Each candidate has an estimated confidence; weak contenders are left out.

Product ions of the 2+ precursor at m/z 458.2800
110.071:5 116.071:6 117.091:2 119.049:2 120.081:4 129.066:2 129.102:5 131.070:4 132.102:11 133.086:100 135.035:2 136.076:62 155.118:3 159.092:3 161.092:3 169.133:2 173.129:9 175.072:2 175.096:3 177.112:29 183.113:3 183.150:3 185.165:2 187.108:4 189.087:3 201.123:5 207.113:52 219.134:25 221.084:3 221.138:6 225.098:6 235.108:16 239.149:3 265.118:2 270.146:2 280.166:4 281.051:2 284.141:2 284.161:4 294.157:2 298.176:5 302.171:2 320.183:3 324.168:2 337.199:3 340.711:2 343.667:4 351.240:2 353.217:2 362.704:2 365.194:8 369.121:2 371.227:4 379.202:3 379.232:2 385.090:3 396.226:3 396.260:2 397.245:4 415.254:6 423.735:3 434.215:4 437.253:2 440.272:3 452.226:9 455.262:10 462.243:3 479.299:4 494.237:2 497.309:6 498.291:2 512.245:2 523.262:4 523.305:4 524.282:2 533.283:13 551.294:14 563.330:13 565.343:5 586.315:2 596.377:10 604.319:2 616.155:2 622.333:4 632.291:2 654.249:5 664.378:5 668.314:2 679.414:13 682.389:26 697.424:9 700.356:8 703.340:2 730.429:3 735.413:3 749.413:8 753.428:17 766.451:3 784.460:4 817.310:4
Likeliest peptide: KAPVTVTSL
Confidence: good, 90%
Mods: none; Chemical formula: C41H74N10O13; Precursor mass error: +1.9 ppm; Share of listed intensity explained: 15%; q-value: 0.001; Protein match: Host cell factor 1 (HCFC1, P51610); Species: Homo sapiens
Fragment assignments: 132.102 y1; 183.113 b2-NH3; 201.123 y2-H2O; 219.134 y2; 280.166 b3-NH3; 302.171 y3-H2O; 320.183 y3; 379.232 b4-NH3; 396.260 b4; 479.299 b5-H2O; 497.309 b5; 596.377 b6; 679.414 b7-H2O; 697.424 b7; 766.451 b8-H2O; 784.460 b8

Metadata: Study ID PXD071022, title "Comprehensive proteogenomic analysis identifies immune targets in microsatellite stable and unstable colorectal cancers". The sample derives from Homo sapiens. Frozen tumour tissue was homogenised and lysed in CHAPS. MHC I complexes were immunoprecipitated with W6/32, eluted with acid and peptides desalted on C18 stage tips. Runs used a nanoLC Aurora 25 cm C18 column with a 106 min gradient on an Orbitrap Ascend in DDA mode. Recorded for this sample: material: primary tumor tissue (colon); clinical group: colorectal adenocarcinoma; extract: HLA class I peptides (W6/32 immunoprecipitation). The spectra come from peptides that were not subjected to protease digestion. Spectrometer: Orbitrap Ascend.